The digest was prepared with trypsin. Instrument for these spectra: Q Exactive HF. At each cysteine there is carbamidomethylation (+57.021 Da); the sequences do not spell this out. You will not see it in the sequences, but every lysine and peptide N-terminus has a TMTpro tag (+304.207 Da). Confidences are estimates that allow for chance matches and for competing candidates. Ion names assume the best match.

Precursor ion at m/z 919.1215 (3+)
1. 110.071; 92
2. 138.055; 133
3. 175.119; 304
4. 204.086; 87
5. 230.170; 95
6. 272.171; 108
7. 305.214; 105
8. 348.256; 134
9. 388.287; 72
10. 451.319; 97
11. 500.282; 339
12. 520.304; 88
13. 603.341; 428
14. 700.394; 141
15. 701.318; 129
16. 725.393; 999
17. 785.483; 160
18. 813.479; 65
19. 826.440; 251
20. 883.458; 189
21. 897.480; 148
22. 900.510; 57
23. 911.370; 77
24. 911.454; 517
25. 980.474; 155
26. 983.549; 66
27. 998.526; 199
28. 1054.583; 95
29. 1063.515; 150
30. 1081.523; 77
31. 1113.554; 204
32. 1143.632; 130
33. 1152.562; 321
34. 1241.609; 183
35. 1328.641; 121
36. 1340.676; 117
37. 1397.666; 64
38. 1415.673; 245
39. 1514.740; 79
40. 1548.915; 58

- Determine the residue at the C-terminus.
  It is arginine (R).

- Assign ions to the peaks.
  175.12,y1
500.28,y4
725.39,y7
826.44,y8
897.48,y9
998.53,y10
1113.55,y11
1328.64,y13
1415.67,y14
520.30,b2
701.32,b3
911.45,b5
1241.61,b9
1340.68,b10
1514.74,b12
1397.67,y14-H2O
603.34,b3-H3PO4
700.39,b4-H3PO4
813.48,b5-H3PO4
900.51,b6-H3PO4
980.47,b6-H2O
1081.52,b7-H2O
1152.56,b8-H2O
1143.63,b9-H3PO4
883.46,a5
305.21,cleaved tag

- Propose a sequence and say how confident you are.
  1. SQT(ph)PLSTAAVSSQDTATPGAPLDR, 98%

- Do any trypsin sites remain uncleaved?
  None.

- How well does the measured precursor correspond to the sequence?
  With a calculated m/z of 919.1205, the error comes to +1.1 ppm.

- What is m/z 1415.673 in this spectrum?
  Ion: y14. m/z: 1415.673. Corresponds to the last 14 residues (SSQDTATPGAPLDR), charge 1+.